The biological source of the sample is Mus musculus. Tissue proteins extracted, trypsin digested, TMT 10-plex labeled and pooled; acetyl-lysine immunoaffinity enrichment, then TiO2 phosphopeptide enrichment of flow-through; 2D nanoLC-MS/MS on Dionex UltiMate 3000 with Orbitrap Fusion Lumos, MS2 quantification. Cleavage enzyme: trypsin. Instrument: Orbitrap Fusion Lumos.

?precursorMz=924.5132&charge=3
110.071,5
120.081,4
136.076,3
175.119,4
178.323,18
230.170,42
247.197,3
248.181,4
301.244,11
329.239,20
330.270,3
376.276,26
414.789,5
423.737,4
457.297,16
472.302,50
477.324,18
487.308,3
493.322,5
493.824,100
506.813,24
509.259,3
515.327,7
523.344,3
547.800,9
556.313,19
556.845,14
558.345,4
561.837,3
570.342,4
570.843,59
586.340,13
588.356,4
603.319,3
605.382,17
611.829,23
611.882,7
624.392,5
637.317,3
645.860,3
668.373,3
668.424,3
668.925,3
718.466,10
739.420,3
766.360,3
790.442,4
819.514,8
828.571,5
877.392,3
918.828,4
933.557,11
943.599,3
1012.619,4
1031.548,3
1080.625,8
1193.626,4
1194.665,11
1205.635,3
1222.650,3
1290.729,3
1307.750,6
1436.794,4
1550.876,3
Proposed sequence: [TMT6plex]-VQEK[TMT6plex]C[Trioxidation]QLEINFNTLQTK[TMT6plex]
How sure: probable
PTMs: a TMT 6/10/11-plex tag on the N-terminus, a TMT 6/10/11-plex tag on K4, trioxidation on C5 and a TMT 6/10/11-plex tag on K17
Monoisotopic mass: 2770.5144 Da
Precursor mass error: +1.2 ppm
Bond coverage: 16 of 16
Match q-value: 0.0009
Measured neutral mass: 2770.518 Da
Marked peaks: 120.081 -> imm F, 230.170 -> intact tag, 301.244 -> a_1, 329.239 -> b_1, 376.276 -> y_1, 457.297 -> b_2, 472.302 -> b_4^2+, 477.324 -> y_2, 487.308 -> internal EK[TMT6plex], 509.259 -> internal K[TMT6plex]C[Trioxidation], 547.800 -> b_5^2+, 558.345 -> a_3, 586.340 -> b_3, 588.356 -> y_3-NH3, 603.319 -> b_6-NH3^2+, 605.382 -> y_3, 611.829 -> b_6^2+, 637.317 -> internal K[TMT6plex]C[Trioxidation]Q, 668.373 -> b_7^2+, 718.466 -> y_4, 766.360 -> internal QEK[TMT6plex]C[Trioxidation], 819.514 -> y_5, 918.828 -> parent-NH3^3+, 933.557 -> y_6, 943.599 -> b_4, 1080.625 -> y_7, 1194.665 -> y_8, 1205.635 -> b_6-NH3, 1222.650 -> b_6, 1290.729 -> y_9-NH3, 1307.750 -> y_9, 1436.794 -> y_10